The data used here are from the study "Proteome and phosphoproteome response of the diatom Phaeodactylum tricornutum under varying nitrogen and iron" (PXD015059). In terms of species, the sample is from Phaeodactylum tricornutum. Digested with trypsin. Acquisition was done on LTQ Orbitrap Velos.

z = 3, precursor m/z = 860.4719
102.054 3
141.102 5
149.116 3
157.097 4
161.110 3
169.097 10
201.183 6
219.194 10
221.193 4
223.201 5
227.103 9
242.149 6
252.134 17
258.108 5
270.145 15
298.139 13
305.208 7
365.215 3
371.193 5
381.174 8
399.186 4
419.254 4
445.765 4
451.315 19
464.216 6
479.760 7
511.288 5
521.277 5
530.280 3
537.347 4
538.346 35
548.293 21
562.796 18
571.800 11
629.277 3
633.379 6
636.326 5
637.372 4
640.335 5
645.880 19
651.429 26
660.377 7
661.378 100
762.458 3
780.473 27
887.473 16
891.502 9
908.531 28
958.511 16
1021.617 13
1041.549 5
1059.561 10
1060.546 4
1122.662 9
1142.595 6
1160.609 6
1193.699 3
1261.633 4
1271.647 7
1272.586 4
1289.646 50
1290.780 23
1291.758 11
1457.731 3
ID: (+304.21)-NEIPEATTEPATLQELSK(+304.21) [0.99]
Precursor error: -0.5 ppm
Share of listed intensity explained: 77%
Bonds covered: 16 of 17
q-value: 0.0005
Stretches of unproven order: P4-E5
Labelled peaks:
* 102.054 = Imm-E
* 141.102 = int PA-CO
* 169.097 = int PA
* 227.103 = int PE
* 242.149 = int LQ
* 252.134 = int PAT-H2O
* 258.108 = int QE
* 270.145 = int PAT
* 298.139 = int PEA
* 371.193 = int LQE
* 399.186 = int PEAT
* 419.254 = b1
* 445.765 = y5-H2O++
* 451.315 = y1
* 511.288 = int PATLQ
* 530.280 = b2-H2O
* 538.346 = y2
* 548.293 = b2
* 629.277 = int PEATTE
* 633.379 = a3
* 637.372 = y9-NH3++
* 645.880 = y9++
* 651.429 = y3
* 661.378 = b3
* 762.458 = y4-H2O
* 780.473 = y4
* 887.473 = b5
* 891.502 = y5-NH3
* 908.531 = y5
* 958.511 = b6
* 1021.617 = y6
* 1041.549 = b7-H2O
* 1059.561 = b7
* 1122.662 = y7
* 1142.595 = b8-H2O
* 1160.609 = b8
* 1193.699 = y8
* 1271.647 = b9-H2O
* 1289.646 = b9
* 1457.731 = b11